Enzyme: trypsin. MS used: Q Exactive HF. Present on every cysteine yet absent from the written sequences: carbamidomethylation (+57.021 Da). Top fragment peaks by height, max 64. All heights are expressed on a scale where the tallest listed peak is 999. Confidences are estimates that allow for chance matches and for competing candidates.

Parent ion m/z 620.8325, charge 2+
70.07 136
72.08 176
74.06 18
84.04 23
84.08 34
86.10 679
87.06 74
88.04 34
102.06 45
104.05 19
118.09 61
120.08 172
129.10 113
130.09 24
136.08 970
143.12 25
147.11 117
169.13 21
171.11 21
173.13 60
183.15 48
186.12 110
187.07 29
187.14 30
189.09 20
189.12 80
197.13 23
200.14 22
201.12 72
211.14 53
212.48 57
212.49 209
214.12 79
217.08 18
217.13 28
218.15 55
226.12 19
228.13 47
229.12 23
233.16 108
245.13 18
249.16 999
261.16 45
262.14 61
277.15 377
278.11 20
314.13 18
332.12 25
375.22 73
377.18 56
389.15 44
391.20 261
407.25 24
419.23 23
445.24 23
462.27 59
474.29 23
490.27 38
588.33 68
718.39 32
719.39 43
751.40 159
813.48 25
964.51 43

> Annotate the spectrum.
147.11 = y1 +K, 262.14 = y2 +D, 375.22 = y3 +L, 474.29 = y4 +V, 588.33 = y5 +N, 751.40 = y6 +Y, 964.51 = y8 +NV, 277.15 = b2 +YL, 391.20 = b3 +N, 490.27 = b4 +V, 129.10 = y1-H2O, 130.09 = y1-NH3, 249.16 = a2, 462.27 = a4, 186.12 = internal NV-CO, 200.14 = internal LN-CO, 201.12 = internal LD-CO, 214.12 = internal NV, 228.13 = internal LN, 229.12 = internal LD, 278.11 = internal YN, 377.18 = internal NVY, 72.08 = imm. V, 84.08 = imm. K-NH3, 86.10 = imm. L/I, 87.06 = imm. N, 88.04 = imm. D, 136.08 = imm. Y

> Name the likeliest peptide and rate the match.
* YLNVYNVLDK [0.99]

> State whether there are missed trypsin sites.
No, none.

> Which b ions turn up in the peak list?
b2, b3 and b4.

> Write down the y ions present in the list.
y1, y2, y3, y4, y5, y6 and y8.